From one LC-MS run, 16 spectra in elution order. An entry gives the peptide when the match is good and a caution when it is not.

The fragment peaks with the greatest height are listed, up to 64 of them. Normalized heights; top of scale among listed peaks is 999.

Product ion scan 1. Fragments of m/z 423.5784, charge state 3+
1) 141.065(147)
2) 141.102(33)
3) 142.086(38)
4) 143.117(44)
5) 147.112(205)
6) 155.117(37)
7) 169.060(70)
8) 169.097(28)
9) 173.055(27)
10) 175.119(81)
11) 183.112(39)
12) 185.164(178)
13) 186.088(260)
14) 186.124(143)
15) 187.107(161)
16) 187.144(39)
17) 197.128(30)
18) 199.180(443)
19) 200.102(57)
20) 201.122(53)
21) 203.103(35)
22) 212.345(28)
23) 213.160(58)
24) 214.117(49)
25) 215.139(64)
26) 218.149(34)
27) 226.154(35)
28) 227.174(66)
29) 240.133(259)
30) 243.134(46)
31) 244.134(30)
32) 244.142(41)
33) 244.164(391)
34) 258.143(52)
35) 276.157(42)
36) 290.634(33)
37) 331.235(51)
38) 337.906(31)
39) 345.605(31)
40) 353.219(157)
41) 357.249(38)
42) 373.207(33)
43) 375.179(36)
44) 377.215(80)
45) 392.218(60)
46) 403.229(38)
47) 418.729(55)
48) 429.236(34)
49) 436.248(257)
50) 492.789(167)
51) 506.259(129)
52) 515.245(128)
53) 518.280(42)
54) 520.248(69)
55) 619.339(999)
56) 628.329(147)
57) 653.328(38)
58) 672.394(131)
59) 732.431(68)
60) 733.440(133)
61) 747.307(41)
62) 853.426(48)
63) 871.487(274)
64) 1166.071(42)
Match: ANVIAQK[Carboxymethyl]EIPK
Probability: 75%
Assignments:
y1 147.112
b2-17 169.060
b2 186.088
y2-18 226.154
y2 244.164
y3 357.249
b7(2+) 392.218
int(K[Carboxymethyl]EI) 429.236
y7(2+) 436.248
y8(2+) 492.789
int(AQK[Carboxymethyl]E) 515.245
y5 672.394
y7 871.487

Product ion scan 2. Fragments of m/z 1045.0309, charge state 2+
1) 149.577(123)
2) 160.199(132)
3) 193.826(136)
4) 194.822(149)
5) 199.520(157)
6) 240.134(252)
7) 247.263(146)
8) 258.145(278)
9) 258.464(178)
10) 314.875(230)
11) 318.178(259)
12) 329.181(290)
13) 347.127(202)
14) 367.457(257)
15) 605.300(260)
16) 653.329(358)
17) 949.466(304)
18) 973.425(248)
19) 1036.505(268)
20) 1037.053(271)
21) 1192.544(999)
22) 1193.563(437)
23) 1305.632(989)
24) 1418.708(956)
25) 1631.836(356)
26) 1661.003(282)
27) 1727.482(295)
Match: ASVAQNVILNETKDDATGNK with an M+1 precursor
Probability: 90%
Elemental formula: C86H146N26O34
Organism: Bdellovibrio bacteriovorus
Assignments:
b3-18 240.134
b3 258.145
y3 318.178
b4 329.181
y6 605.300
y12(2+) 653.329
y9 949.466
y11 1192.544
y12 1305.632
y13 1418.708
y15 1631.836

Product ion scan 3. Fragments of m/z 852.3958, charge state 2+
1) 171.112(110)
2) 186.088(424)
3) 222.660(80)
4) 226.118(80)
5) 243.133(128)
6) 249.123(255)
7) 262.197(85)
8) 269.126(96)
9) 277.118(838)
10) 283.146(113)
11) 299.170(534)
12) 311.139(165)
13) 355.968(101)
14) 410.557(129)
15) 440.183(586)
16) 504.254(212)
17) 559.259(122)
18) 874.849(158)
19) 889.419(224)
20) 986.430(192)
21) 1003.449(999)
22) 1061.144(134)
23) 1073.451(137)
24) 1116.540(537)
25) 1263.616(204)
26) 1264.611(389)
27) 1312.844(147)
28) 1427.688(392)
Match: FEYFLNQQESQNR with an M+1 precursor
Probability: 99%
Elemental formula: C75H107N21O25
Organism: Bdellovibrio bacteriovorus
Assignments:
a2 249.123
b2 277.118
int(YF-28) 283.146
int(YF) 311.139
b3 440.183
y4 504.254
y7 889.419
y8-17 986.430
y8 1003.449
y9 1116.540
y10 1263.616
y10 13C 1264.611

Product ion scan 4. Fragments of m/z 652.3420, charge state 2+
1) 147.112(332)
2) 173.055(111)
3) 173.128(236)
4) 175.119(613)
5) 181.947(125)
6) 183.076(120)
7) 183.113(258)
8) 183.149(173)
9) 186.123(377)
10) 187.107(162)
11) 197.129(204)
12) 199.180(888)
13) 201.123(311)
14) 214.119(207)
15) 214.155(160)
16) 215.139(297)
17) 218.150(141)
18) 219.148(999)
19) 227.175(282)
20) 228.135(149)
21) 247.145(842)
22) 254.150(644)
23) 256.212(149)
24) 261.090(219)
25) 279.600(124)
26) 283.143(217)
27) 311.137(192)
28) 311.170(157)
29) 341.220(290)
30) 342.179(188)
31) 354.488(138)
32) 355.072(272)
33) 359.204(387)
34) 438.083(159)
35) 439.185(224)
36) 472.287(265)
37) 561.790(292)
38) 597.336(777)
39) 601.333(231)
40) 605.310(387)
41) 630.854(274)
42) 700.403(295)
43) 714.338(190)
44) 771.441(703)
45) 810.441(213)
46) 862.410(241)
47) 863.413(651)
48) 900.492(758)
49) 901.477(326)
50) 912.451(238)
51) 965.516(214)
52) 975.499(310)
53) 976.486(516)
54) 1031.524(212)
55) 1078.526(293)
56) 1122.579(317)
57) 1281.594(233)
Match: LSAMEAVEIPSR with an M+1 precursor
Probability: 99%
Elemental formula: C55H95N15O19S
Organism: Bdellovibrio bacteriovorus
Assignments:
a2 173.128
y1 175.119
b2-18 183.113
b2 201.123
b3-18 254.150
y3-17 342.179
y3 359.204
y4 472.287
y5 601.333
y6 700.403
y7 771.441
y8 900.492
y9 1031.524

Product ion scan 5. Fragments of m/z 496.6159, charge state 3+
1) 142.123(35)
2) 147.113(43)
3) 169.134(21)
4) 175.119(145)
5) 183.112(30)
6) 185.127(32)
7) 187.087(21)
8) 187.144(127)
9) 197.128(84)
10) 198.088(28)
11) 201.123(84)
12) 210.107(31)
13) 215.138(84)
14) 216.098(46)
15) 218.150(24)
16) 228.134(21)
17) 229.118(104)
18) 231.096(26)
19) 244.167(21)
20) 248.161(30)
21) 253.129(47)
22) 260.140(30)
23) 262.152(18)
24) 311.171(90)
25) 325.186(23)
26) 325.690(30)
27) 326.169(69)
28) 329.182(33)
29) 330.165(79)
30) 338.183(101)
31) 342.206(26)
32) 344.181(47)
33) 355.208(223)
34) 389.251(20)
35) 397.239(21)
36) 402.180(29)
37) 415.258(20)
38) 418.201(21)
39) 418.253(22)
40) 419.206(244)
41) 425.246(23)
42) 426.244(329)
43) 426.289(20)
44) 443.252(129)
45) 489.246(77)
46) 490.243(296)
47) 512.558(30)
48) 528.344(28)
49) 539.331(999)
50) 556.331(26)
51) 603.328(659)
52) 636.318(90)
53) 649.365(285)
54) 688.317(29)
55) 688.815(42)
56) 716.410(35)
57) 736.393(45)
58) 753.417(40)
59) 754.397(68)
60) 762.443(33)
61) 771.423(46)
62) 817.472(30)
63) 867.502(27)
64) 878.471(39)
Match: LTEVLNTIIAPM[Oxidation]R with an M+1 precursor
Probability: 98%
Elemental formula: C65H115N17O20S
Organism: Bdellovibrio bacteriovorus
Assignments:
y1 175.119
a2 187.144
b2-18 197.128
y3(2+) 210.107
b2 215.138
int(LNT-18) 311.171
b3-18 326.169
int(LNT) 329.182
int(TEV) 330.165
b3 344.181
y3-64 355.208
y3-17 402.180
y3 419.206
y4-64 426.244
b4 443.252
y4 490.243
y5-64 539.331
b5 556.331
y5 603.328
y6 716.410
b7-18 753.417
b7-17 754.397
b7 771.423
y8-64 867.502

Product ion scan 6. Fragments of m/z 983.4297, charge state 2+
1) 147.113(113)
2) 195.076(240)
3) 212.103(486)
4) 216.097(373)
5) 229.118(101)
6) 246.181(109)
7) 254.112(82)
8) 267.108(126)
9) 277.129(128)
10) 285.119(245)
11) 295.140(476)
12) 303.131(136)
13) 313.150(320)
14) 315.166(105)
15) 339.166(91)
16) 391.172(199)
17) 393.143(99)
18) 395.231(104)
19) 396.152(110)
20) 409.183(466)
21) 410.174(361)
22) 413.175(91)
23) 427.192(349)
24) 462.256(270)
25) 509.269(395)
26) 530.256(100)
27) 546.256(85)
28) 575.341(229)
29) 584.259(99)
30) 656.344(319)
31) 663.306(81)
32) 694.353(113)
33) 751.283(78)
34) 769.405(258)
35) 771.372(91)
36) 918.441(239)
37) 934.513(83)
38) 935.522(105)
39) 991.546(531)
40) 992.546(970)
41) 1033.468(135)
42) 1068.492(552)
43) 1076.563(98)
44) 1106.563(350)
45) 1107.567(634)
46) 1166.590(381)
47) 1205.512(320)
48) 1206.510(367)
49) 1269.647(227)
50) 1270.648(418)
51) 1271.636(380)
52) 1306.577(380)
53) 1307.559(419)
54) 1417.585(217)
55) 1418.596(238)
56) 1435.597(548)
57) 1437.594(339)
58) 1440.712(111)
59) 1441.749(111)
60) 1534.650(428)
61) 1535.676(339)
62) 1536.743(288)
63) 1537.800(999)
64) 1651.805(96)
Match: GASSQVETGDDFDFNFTK with an M+1 precursor
Probability: 99%
Elemental formula: C85H121N21O33
Organism: Bdellovibrio bacteriovorus
Assignments:
y1 147.113
b3 216.097
b4-18 285.119
b4 303.131
int(SQV) 315.166
y3 395.231
int(FDF) 410.174
b5-18 413.175
y4 509.269
b6 530.256
y5 656.344
y6 771.372
y7 918.441
y8 1033.468
y10 1205.512
y10 13C 1206.510
y11 1306.577
y12-18 1417.585
y12-17 1418.596
y12 1435.597
y13 1534.650

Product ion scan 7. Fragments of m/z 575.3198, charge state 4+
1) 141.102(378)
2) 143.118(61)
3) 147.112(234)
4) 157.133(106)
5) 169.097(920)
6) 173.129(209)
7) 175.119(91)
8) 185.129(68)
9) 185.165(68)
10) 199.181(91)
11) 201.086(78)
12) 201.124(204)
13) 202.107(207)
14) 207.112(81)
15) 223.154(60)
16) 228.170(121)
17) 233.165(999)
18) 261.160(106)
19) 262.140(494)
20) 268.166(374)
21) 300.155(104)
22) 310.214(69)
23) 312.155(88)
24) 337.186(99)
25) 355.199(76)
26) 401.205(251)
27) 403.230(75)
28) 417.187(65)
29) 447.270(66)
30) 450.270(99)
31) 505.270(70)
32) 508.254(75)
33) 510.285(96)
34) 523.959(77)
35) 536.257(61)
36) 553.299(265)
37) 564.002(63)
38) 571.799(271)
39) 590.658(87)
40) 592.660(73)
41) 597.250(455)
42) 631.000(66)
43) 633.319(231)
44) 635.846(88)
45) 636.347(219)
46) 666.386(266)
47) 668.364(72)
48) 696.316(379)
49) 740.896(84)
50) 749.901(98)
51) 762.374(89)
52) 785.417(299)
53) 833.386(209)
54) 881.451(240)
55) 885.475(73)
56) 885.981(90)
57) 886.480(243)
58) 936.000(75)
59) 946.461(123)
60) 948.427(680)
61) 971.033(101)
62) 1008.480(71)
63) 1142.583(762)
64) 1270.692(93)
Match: LFPAVSIAEVKPVLHVGYDDK with an M+1 precursor
Probability: 99%
Elemental formula: C108H169N25O30
Organism: Bdellovibrio bacteriovorus
Assignments:
int(PA-28) 141.102
y1 147.112
int(IA-28) 157.133
int(PA) 169.097
int(SI-28) 173.129
int(IA) 185.129
int(AE) 201.086
int(SI) 201.124
int(VK) 228.170
a2 233.165
b2 261.160
y2 262.140
int(PAV) 268.166
int(AEV) 300.155
int(PVL) 310.214
int(PAVS) 355.199
int(SIAE) 401.205
y7(2+) 417.187
int(PVLH) 447.270
y10(2+) 571.799
y16(3+) 590.658
y5 597.250
y11(2+) 635.846
y11(2+) 13C 636.347
y6 696.316
y13-18(2+) 740.896
y13(2+) 749.901
y14(2+) 785.417
y7 833.386
y16(2+) 885.475
y16(2+) 13C 885.981
y8 946.461
y10 1142.583
y11 1270.692

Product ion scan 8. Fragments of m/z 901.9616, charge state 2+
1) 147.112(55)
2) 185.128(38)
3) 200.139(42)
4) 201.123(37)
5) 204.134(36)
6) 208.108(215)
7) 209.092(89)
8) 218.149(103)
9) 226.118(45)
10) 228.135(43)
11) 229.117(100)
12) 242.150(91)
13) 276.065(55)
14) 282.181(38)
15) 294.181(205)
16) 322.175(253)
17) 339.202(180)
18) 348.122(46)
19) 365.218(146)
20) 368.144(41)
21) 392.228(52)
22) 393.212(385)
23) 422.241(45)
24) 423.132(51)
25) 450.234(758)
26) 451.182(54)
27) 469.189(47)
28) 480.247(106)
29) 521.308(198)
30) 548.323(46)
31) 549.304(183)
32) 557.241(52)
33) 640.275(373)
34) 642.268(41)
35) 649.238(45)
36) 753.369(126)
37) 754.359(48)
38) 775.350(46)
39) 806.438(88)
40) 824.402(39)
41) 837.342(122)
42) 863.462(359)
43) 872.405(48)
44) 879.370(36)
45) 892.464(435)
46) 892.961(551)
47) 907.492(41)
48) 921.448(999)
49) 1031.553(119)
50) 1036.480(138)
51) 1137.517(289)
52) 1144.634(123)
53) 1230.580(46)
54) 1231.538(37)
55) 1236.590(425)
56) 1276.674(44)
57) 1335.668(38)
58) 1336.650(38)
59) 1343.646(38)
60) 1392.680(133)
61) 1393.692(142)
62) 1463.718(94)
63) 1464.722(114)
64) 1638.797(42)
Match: QPIAGVVTDPAIC[Carbamidomethyl]DFAK with an M+1 precursor
Probability: 99%
Elemental formula: C80H128N20O25S
Organism: Bdellovibrio bacteriovorus
Assignments:
y1 147.112
int(IA) 185.128
y2-18 200.139
y2-17 201.123
b2-18 208.108
b2-17 209.092
y2 218.149
b2 226.118
int(AGV) 228.135
int(IAG) 242.150
int(C[Carbamidomethyl]D) 276.065
int(PIA) 282.181
b3-17 322.175
b3 339.202
y3 365.218
b4-18 392.228
b4-17 393.212
int(C[Carbamidomethyl]DF) 423.132
b5-17 450.234
y4 480.247
b6-18 548.323
b6-17 549.304
int(PAIC[Carbamidomethyl]D) 557.241
y5 640.275
y7 824.402
b9-18 863.462
precursor-18(2+) 892.464
precursor-18(2+) 13C 892.961
y8 921.448
b11-18 1031.553
y9 1036.480
y10 1137.517
b12-18 1144.634
y11 1236.590
y12 1335.668
y13 1392.680
y13 13C 1393.692
y14 1463.718
y14 13C 1464.722
b16-17 1638.797

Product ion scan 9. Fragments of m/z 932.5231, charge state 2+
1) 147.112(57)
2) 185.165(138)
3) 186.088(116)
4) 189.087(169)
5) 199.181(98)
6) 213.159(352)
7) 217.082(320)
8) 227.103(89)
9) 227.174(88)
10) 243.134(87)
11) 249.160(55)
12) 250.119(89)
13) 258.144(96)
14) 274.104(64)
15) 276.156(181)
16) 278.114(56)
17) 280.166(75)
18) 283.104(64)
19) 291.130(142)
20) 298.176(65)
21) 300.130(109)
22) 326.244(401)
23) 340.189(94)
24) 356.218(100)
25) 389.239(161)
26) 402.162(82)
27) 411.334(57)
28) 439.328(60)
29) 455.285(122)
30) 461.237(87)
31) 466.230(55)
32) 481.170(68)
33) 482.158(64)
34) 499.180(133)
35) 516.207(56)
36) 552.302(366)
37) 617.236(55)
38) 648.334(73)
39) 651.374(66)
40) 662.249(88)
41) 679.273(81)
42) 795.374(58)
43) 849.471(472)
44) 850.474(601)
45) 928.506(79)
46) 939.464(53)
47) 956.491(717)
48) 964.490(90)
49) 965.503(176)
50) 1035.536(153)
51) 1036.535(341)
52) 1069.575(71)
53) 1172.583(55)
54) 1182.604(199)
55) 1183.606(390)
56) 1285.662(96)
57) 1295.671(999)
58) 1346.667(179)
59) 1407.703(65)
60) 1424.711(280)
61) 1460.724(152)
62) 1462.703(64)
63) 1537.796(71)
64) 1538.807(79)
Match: IVLIEPEIPQNTGNIGR with an M+1 precursor
Probability: 90%
Elemental formula: C82H139N23O26
Assignments:
a2 185.165
b2 213.159
b3 326.244
int(IEP) 340.189
int(LIE) 356.218
a4 411.334
b4 439.328
int(VLIE) 455.285
y12(2+) 648.334
y9-17 939.464
y9 956.491
y10 1069.575
y12 1295.671
y13 1424.711
y14 1537.796
y14 13C 1538.807

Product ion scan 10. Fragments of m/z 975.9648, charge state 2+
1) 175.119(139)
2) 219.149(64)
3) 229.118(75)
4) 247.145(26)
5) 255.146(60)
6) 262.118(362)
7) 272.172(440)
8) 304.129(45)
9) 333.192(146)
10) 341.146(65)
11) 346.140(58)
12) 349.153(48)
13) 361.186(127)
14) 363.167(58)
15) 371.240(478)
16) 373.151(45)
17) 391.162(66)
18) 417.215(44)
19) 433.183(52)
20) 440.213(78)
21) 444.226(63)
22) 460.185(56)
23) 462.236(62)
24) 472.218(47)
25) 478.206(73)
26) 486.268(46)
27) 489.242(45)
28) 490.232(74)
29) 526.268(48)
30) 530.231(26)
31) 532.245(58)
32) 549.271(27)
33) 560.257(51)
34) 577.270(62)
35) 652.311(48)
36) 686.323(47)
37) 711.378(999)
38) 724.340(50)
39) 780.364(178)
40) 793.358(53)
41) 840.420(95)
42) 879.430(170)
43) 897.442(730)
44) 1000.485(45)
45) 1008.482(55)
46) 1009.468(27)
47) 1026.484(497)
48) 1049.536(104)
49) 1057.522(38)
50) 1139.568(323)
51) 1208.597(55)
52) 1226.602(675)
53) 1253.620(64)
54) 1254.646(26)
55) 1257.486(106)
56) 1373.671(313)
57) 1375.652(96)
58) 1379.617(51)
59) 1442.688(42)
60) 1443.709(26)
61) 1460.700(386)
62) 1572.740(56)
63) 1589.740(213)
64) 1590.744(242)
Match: GGFVESFSLEGEPQDVPR with an M+1 precursor
Probability: 99%
Elemental formula: C86H128N22O30
Organism: Bdellovibrio bacteriovorus
Assignments:
y1 175.119
int(FV-28) 219.149
int(VE) 229.118
int(FV) 247.145
y2-17 255.146
b3 262.118
y2 272.172
a4 333.192
int(PQD) 341.146
b4 361.186
y3 371.240
int(PQDV) 440.213
a5 462.236
b5-18 472.218
y4 486.268
b5 490.232
y6 711.378
b8-18 793.358
y7 840.420
y8-18 879.430
y8 897.442
y9-18 1008.482
y9-17 1009.468
y9 1026.484
y10 1139.568
y11-18 1208.597
y11 1226.602
y12 1373.671
y13-18 1442.688
y13 1460.700
y14 1589.740
y14 13C 1590.744

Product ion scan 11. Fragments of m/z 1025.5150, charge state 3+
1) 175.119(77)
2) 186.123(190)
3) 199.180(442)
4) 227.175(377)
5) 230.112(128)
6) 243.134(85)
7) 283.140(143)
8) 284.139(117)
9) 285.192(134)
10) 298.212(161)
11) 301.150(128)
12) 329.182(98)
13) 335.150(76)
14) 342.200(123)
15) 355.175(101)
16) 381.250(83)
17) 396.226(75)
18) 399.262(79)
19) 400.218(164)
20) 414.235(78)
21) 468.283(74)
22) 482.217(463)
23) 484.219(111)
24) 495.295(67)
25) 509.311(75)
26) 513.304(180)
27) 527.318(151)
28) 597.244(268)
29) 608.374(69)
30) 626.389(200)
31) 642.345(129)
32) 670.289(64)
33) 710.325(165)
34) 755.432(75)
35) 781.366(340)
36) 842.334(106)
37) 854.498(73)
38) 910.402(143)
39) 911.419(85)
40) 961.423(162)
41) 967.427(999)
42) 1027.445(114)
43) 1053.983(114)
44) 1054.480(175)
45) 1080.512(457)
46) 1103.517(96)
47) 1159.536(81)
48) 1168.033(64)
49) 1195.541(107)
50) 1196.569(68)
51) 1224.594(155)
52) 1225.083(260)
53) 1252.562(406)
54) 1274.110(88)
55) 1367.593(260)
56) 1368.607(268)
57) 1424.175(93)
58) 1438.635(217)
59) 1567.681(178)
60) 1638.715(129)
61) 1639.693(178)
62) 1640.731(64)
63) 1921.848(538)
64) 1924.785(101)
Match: LIATQVLEVGKPWAEADGDIGEAIDFC[Carbamidomethyl]R with an M+1 precursor
Probability: 99%
Elemental formula: C136H213N35O44S
Organism: Bdellovibrio bacteriovorus
Assignments:
y1 175.119
int(GK) 186.123
a2 199.180
b2 227.175
int(TQ) 230.112
int(LE) 243.134
int(ATQ-18) 283.140
int(PW) 284.139
int(VGK) 285.192
b3 298.212
int(ATQ) 301.150
int(TQV) 329.182
y2 335.150
int(VLE) 342.200
int(PWA) 355.175
b4-18 381.250
b4 399.262
int(ATQV) 400.218
int(IATQ) 414.235
y3 482.217
y8(2+) 484.219
b5-18 509.311
b5 527.318
y4 597.244
b6-18 608.374
b6 626.389
y5 710.325
y6 781.366
y7 910.402
y17(2+) 961.423
y8 967.427
y19(2+) 1053.983
y19(2+) 13C 1054.480
y9 1080.512
y20(2+) 1103.517
y21-17(2+) 1159.536
y21(2+) 1168.033
y10 1195.541
y22(2+) 1224.594
y11 1252.562
y23(2+) 1274.110
y12 1367.593
y12 13C 1368.607
y26(2+) 1424.175
y13 1438.635
y14 1567.681
y15 1638.715
y17 1921.848

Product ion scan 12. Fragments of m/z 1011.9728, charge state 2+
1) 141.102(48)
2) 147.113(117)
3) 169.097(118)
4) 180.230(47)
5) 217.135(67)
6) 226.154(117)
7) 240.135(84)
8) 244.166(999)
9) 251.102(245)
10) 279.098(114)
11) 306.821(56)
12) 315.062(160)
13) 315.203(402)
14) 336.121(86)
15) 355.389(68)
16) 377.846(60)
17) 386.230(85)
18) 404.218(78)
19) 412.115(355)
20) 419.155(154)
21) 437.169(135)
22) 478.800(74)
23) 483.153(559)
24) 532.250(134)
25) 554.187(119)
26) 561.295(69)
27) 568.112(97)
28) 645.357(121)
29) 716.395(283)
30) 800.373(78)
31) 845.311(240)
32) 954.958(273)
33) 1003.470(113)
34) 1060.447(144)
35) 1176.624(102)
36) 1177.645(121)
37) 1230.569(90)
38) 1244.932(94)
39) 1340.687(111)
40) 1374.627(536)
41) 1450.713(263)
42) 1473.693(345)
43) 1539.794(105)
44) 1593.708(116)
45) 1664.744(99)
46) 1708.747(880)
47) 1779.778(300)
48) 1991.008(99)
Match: DYGTIVANFESFINDAPK with a sodium ion in place of a proton (+21.982 Da) (unlocalised)
Probability: 90%
Organism: Bdellovibrio bacteriovorus
Assignments:
int(AP-28) 141.102
y1 147.113
int(AP) 169.097
y2-18 226.154
y2 244.166
a2 251.102
b2 279.098
y3 315.203
b3 336.121
b4-18 419.155
b4 437.169
b5-18 532.250
precursor-17(2+) 1003.470
y12 1374.627
y13 1473.693
b14 1593.708
b15 1708.747
b16 1779.778

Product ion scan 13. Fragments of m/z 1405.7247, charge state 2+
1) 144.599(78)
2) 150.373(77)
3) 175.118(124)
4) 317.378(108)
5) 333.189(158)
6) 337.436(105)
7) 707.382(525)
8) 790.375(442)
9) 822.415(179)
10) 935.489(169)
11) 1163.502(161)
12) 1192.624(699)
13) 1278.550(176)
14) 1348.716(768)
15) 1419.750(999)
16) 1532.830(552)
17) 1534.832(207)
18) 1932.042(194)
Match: ISEGTEFNGTQLLAGVGSILDFQVGTR with an M+1 precursor
Probability: 85%
Elemental formula: C123H197N33O42
Assignments:
y1 175.118
y3 333.189
y6 707.382
y7 822.415
y8 935.489
y11 1192.624
y13 1348.716
y14 1419.750
y15 1532.830
y19 1932.042

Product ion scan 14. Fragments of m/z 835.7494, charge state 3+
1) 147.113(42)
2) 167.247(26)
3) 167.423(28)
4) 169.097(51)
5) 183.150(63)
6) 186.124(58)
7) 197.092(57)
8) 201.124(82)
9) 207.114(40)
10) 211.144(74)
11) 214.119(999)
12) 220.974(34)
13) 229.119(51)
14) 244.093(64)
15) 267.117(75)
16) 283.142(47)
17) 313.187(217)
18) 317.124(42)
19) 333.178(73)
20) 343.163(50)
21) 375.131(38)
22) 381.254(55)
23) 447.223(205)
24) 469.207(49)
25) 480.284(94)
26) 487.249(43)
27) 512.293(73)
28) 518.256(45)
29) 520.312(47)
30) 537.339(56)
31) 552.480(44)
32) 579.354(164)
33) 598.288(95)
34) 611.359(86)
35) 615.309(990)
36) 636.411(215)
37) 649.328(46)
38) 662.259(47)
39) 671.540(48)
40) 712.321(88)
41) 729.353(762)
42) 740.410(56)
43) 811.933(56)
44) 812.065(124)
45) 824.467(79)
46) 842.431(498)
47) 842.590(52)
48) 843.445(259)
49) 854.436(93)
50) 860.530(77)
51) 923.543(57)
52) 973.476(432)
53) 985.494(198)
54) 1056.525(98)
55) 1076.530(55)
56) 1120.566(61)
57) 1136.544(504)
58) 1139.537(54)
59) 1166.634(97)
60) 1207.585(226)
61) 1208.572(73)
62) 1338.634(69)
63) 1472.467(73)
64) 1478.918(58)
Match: VNVPLLGMVENMAYMINPANGEK with an M+1 precursor
Probability: 99%
Elemental formula: C109H178N28O33S3
Assignments:
y1 147.113
int(PA) 169.097
int(PL-28) 183.150
a2 186.124
b2-17 197.092
int(VE-28) 201.124
int(PL) 211.144
b2 214.119
int(VE) 229.119
int(EN) 244.093
int(NPA) 283.142
b3 313.187
y3 333.178
int(VEN) 343.163
int(ENM) 375.131
y4 447.223
int(PANGE) 469.207
y9(2+) 487.249
int(PLLGM) 512.293
y5 518.256
y6-17 598.288
int(PLLGMV) 611.359
y6 615.309
b6 636.411
y7-17 712.321
y7 729.353
b8 824.467
y8 842.431
b9 923.543
y9 973.476
y10 1136.544
b11 1166.634
y11 1207.585
y12 1338.634

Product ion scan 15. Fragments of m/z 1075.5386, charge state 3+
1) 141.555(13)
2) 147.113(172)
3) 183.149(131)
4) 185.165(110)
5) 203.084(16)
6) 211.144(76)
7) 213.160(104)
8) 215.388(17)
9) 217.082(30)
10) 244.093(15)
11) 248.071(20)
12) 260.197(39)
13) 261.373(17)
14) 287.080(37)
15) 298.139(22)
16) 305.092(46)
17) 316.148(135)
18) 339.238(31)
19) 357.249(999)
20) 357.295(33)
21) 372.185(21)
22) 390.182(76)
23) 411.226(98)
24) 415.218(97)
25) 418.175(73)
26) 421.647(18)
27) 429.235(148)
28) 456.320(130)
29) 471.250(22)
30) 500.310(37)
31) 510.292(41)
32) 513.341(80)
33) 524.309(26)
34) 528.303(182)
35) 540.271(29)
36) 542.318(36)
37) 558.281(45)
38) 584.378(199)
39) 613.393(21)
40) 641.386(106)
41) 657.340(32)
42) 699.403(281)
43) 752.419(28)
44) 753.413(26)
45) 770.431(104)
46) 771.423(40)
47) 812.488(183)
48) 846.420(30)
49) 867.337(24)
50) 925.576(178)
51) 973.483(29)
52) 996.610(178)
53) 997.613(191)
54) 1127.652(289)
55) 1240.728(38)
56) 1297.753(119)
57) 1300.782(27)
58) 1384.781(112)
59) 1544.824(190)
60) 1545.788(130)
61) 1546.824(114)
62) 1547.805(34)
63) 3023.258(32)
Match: IVSEVLESN[Deamidated]GSSSMGTVC[Carbamidomethyl]SGIMALLDAGVPLK with an M+2 precursor
Probability: 85%
Elemental formula: C136H232N34O49S3
Organism: Bdellovibrio bacteriovorus
Assignments:
y1 147.113
int(PL-28) 183.149
a2 185.165
int(MA) 203.084
int(PL) 211.144
b2 213.160
int(SE) 217.082
int(DAG) 244.093
int(C[Carbamidomethyl]S) 248.071
y2 260.197
int(C[Carbamidomethyl]SG-18) 287.080
int(VSE-18) 298.139
int(C[Carbamidomethyl]SG) 305.092
int(VSE) 316.148
y3-18 339.238
y3 357.249
b4-18 411.226
int(VSEV) 415.218
int(GTVC[Carbamidomethyl]) 418.175
b4 429.235
y4 456.320
a5 500.310
b5-18 510.292
y5 513.341
b5 528.303
y6 584.378
a6 613.393
b6 641.386
y7 699.403
b7-18 752.419
b7 770.431
y8 812.488
y9 925.576
y10 996.610
y10 13C 997.613
y11 1127.652
y12 1240.728
y13 1297.753
y14 1384.781
y15 1544.824

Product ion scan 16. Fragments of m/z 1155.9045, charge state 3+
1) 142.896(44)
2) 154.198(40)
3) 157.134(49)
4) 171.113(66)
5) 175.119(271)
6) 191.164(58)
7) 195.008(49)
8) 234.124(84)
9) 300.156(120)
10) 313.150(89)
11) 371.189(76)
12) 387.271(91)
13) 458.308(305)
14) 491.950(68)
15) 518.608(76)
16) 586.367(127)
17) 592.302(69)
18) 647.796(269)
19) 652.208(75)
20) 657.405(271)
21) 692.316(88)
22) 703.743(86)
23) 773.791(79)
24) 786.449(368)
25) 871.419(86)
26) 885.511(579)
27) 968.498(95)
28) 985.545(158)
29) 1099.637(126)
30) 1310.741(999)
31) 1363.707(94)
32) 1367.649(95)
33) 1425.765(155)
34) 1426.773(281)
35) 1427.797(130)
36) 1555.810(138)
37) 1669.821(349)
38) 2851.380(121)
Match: NFVNNDNFFTVAVEALDEDPTNIVEAQALVR with an M+1 precursor
Probability: 85%
Elemental formula: C153H234N40O52
Organism: Bdellovibrio bacteriovorus
Assignments:
int(VA) 171.113
y1 175.119
a2 234.124
int(AVE) 300.156
int(PTN) 313.150
int(AVEA) 371.189
y3 387.271
y4 458.308
y5 586.367
y6 657.405
y7 786.449
y8 885.511
y12 1310.741
y13 1425.765
y13 13C 1426.773
y15 1669.821

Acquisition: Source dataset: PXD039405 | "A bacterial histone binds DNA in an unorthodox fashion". The sample: organism: Bdellovibrio bacteriovorus; material: cells; extract: whole cell extract; method: Q Exactive, HCD, 120 min gradient. Cleavage enzyme: trypsin. Frag. method: HCD.